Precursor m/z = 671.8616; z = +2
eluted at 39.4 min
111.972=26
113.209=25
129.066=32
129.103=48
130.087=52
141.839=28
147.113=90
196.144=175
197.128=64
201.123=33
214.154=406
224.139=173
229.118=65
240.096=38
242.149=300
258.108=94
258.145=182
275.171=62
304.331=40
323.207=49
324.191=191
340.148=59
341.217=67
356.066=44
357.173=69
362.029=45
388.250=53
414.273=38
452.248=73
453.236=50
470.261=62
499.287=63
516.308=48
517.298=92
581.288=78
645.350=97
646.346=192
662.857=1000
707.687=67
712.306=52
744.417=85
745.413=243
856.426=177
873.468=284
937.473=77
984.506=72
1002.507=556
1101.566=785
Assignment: QLVEQVEQ[+0.9840]IQK, 90%; QLVEQ[+0.9840]VEQIQK, 10%
PTMs: deamidation on Q8; Precursor mass error: -4.0 ppm; Bond coverage: 9 of 10; Source protein: Transmembrane emp24 domain-containing protein 9 (TMED9, Q9BVK6); Location: 170-180; Stretches of unproven order: Q1-L2
Fragment matches under the best match:
- 129.103: y1-H2O
- 130.087: y1-NH3
- 147.113: y1
- 201.123: internal-VE-CO
- 214.154: a2
- 224.139: b2-H2O
- 229.118: internal-VE
- 240.096: internal-EQ-H2O
- 242.149: b2
- 258.108: internal-EQ
- 258.145: y2-NH3
- 275.171: y2
- 323.207: b3-H2O
- 324.191: b3-NH3
- 341.217: b3
- 357.173: internal-VEQ
- 388.250: y3
- 452.248: b4-H2O
- 453.236: b4-NH3
- 470.261: b4
- 499.287: y4-H2O
- 517.298: y4
- 581.288: b5-NH3
- 646.346: y5
- 662.857: p-H2O²⁺
- 745.413: y6
- 873.468: y7
- 937.473: b8-H2O
- 984.506: y8-H2O
- 1002.507: y8
- 1101.566: y9

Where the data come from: The sample originates from Homo sapiens. Digestion of the proteins employed trypsin. The technique used to fragment the peptides was HCD.